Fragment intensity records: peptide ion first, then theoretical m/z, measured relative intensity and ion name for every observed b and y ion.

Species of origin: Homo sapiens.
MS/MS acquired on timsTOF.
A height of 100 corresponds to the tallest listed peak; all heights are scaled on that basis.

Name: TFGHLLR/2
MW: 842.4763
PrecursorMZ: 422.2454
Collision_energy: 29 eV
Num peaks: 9
249.1234 5 b2
288.2030 17 y2
401.2871 53 y3
443.2037 8 b4
538.3460 30 y4
556.2878 16 b5
595.3674 100 y5
669.3719 12 b6
742.4359 8 y6

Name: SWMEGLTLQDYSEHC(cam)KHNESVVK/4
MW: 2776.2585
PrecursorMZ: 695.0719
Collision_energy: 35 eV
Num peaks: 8
274.1186 75 b2
812.4261 76 y7
866.3914 56 y14++
930.4207 27 y15++
986.9627 100 y16++
1037.4866 85 y17++
1100.5518 69 y9
1122.5393 66 y19++

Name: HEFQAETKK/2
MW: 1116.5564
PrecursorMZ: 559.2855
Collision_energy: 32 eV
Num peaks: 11
267.1088 69 b2
376.2554 82 y3
414.1772 100 b3
542.2358 52 b4
576.3351 24 y5
613.2729 73 b5
704.3937 43 y6
742.3155 64 b6
851.4622 97 y7
971.4581 21 b8
980.5048 28 y8

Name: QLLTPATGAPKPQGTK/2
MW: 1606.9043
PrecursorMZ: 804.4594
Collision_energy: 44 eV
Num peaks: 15
242.1499 70 b2
305.1819 64 y3
355.2340 100 b3
433.2405 47 y4
456.2816 77 b4
530.2933 87 y5
624.3715 59 b6
725.4192 59 b7
755.4410 69 y7
826.4781 16 y8
883.4996 69 y9
984.5473 53 y10
1055.5844 34 y11
1152.6372 68 y12
1253.6848 58 y13

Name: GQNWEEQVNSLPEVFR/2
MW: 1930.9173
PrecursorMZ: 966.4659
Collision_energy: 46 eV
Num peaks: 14
300.1302 84 b3
322.1874 87 y2
615.2521 71 b5
647.3511 100 y5
744.2947 43 b6
760.4352 62 y6
847.4672 40 y7
872.3533 11 b7
961.5101 25 y8
971.4218 20 b8
1060.5786 18 y9
1085.4647 33 b9
1188.6372 27 y10
1317.6797 53 y11